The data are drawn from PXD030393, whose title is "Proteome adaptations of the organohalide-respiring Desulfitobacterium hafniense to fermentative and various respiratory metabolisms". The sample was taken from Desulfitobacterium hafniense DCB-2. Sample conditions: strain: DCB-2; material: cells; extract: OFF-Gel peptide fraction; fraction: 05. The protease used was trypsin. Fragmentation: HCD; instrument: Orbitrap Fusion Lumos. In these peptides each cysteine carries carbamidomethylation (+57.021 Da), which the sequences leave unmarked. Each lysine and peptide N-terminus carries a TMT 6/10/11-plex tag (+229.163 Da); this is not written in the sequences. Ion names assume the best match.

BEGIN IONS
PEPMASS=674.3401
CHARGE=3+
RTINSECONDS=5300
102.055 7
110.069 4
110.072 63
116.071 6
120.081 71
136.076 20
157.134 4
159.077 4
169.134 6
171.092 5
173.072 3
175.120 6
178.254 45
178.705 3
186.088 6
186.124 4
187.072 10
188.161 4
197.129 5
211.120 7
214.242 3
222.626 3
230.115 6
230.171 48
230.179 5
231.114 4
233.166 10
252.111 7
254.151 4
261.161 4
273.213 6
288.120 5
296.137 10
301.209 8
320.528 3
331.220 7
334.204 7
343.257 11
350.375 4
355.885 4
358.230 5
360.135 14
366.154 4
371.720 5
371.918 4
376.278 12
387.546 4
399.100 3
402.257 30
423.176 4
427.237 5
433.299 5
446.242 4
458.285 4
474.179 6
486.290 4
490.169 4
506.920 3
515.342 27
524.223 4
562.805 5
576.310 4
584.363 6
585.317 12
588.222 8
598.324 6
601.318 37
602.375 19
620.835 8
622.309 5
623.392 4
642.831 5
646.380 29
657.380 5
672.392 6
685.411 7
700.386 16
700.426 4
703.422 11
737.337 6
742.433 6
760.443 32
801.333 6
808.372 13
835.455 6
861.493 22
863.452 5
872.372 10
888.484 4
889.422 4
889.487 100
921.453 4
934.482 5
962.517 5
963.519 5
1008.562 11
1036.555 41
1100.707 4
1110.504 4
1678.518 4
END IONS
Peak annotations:
m/z 102.055: imm(E)
m/z 110.072: imm(H)
m/z 120.081: imm(F)
m/z 159.077: int. TG
m/z 186.088: int. AN
m/z 187.072: int. GE
m/z 230.171: cleaved tag
m/z 233.166: int. FI-CO
m/z 261.161: int. FI
m/z 288.120: int. TGE
m/z 331.220: b1
m/z 360.135: y3
m/z 402.257: b2
m/z 446.242: int. FIAN
m/z 474.179: y4
m/z 515.342: b3
m/z 584.363: b4-H2O
m/z 588.222: y5
m/z 602.375: b4
m/z 685.411: b5-H2O
m/z 703.422: b5
m/z 742.433: b6-H2O
m/z 760.443: b6
m/z 801.333: y7
m/z 861.493: a7
m/z 872.372: y8
m/z 889.487: b7
m/z 1008.562: a8
m/z 1036.555: b8
Peptide call: TALSTGEFIANVNNH[Oxidation]GM (0.50); else TALSTGEFIANVNNHGM[Oxidation] (0.45)
These differ only in where the modification sits.
Protein: Pyrimidine-nucleoside phosphorylase (Dhaf_3447, B8FPN3)
Protein positions: 132-148
Measured neutral mass: 2019.998 Da